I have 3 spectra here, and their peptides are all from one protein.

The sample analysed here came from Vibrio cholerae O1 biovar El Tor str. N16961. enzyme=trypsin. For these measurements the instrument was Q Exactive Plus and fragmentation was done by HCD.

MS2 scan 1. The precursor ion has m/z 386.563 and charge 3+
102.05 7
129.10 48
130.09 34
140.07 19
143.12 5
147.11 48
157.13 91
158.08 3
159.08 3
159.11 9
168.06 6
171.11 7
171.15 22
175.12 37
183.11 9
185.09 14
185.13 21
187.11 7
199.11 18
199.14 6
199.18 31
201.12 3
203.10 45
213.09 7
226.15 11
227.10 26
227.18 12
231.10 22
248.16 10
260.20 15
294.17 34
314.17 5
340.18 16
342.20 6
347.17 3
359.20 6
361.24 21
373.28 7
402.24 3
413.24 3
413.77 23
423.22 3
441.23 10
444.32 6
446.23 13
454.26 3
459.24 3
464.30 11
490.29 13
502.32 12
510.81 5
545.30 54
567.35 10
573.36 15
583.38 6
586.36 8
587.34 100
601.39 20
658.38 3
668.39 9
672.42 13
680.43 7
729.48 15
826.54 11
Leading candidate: TETPKVELIK
Match confidence: near certain
Peak annotations: {"y1": 147.11, "y2": 260.20, "y3": 373.28, "y4": 502.32, "y5": 601.39, "y6": 729.48, "y7": 826.54, "y7²⁺": 413.77, "y8²⁺": 464.30, "b2": 231.10, "y1-H2O": 129.10, "y1-NH3": 130.09, "y5-H2O": 583.38, "b2-H2O": 213.09, "b8-NH3²⁺": 441.23, "a2": 203.10, "int(VEL)": 342.20, "int(PKVE)": 454.26, "int(PKVEL)": 567.35, "int(PKVELI)": 680.43, "imm(E)": 102.05}

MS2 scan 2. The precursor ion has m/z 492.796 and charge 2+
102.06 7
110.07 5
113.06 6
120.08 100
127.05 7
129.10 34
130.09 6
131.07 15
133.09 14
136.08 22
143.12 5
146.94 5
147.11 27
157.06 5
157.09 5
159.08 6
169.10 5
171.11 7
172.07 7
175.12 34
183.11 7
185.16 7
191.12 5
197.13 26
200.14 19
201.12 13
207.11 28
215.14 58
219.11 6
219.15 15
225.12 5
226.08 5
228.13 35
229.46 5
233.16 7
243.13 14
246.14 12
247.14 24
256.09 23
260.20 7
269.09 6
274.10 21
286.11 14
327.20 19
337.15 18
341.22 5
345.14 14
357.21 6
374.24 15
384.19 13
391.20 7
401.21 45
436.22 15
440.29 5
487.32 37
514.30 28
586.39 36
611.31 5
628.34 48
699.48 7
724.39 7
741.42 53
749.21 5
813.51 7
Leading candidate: GNNLVLNLK
Match confidence: near certain
Peak annotations: {"y1": 147.11, "y2": 260.20, "y3": 374.24, "y4": 487.32, "y5": 586.39, "y6": 699.48, "y7": 813.51, "b2": 172.07, "b3": 286.11, "y1-H2O": 129.10, "y1-NH3": 130.09, "y3-NH3": 357.21, "b3-NH3": 269.09}

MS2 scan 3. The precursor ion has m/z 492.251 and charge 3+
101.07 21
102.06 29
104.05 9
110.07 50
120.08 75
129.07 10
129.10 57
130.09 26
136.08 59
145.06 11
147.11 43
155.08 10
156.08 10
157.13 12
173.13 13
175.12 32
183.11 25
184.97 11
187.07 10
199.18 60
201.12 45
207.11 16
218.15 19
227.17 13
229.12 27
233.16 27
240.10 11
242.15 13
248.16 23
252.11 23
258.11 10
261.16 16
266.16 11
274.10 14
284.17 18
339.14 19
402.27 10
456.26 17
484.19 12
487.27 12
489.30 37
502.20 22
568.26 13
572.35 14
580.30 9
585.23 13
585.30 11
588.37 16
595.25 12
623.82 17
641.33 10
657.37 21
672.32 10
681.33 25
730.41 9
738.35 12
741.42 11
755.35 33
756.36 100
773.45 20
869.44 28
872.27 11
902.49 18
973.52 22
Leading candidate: LDSGEAEDQKALAK
Match confidence: near certain
Peak annotations: {"y1": 147.11, "y2": 218.15, "y4": 402.27, "y7": 773.45, "y8": 902.49, "y9": 973.52, "y9²⁺": 487.27, "y11²⁺": 580.30, "y12²⁺": 623.82, "y13²⁺": 681.33, "b2": 229.12, "y1-H2O": 129.10, "y1-NH3": 130.09, "y13-H2O²⁺": 672.32, "a2": 201.12, "int(GEA-H2O)": 240.10, "int(GEA)": 258.11, "int(SGE)": 274.10, "imm(Q)": 101.07, "imm(E)": 102.06}

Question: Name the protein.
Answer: ParB family protein (VC_A1114, Q9KKJ3).

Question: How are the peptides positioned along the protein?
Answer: LDSGEAEDQKALAK (166-179), TETPKVELIK (278-287), GNNLVLNLK (296-304).

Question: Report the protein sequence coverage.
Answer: 33 of its 323 residues (10%).